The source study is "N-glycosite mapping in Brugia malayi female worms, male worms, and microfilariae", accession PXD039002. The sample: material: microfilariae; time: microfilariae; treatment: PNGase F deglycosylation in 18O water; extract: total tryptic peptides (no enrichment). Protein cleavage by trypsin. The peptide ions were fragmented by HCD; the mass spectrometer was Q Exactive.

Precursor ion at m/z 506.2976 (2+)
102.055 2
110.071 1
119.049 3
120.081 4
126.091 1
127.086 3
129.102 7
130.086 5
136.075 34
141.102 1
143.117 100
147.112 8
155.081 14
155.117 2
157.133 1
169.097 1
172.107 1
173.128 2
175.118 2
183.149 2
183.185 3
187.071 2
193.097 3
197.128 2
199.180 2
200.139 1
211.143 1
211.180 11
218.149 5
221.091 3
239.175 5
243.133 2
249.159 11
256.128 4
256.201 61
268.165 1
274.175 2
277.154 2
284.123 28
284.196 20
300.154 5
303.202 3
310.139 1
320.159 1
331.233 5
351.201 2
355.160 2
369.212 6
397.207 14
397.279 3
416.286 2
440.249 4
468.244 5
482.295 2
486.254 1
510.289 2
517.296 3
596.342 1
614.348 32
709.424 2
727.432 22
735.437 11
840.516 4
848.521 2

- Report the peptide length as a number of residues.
  Peptide length = 9 residues.

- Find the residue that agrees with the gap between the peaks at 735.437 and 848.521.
  They sit 113.084 apart, and that matches leucine or isoleucine (L/I) (residue mass 113.084).

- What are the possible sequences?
  YLGYVLGVK
Match confidence: confident, 99%

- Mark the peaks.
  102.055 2 ?
110.071 1 ?
119.049 3 ?
120.081 4 ?
126.091 1 ?
127.086 3 ?
129.102 7 y1-18
130.086 5 y1-17
136.075 34 immonium Y
141.102 1 ?
143.117 100 ?
147.112 8 y1
155.081 14 ?
155.117 2 ?
157.133 1 ?
169.097 1 ?
172.107 1 ?
173.128 2 ?
175.118 2 ?
183.149 2 ?
183.185 3 ?
187.071 2 ?
193.097 3 ?
197.128 2 ?
199.180 2 ?
200.139 1 ?
211.143 1 ?
211.180 11 ?
218.149 5 ?
221.091 3 ?
239.175 5 ?
243.133 2 ?
249.159 11 a2
256.128 4 ?
256.201 61 ?
268.165 1 ?
274.175 2 ?
277.154 2 b2
284.123 28 ?
284.196 20 ?
300.154 5 ?
303.202 3 y3
310.139 1 ?
320.159 1 ?
331.233 5 ?
351.201 2 ?
355.160 2 ?
369.212 6 ?
397.207 14 ?
397.279 3 ?
416.286 2 y4
440.249 4 ?
468.244 5 ?
482.295 2 ?
486.254 1 ?
510.289 2 ?
517.296 3 ?
596.342 1 ?
614.348 32 ?
709.424 2 ?
727.432 22 ?
735.437 11 y7
840.516 4 ?
848.521 2 y8

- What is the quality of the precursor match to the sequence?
  Theoretical m/z 506.2973; mass error +0.6 ppm.

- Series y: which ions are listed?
  y1, y3, y4, y7 and y8.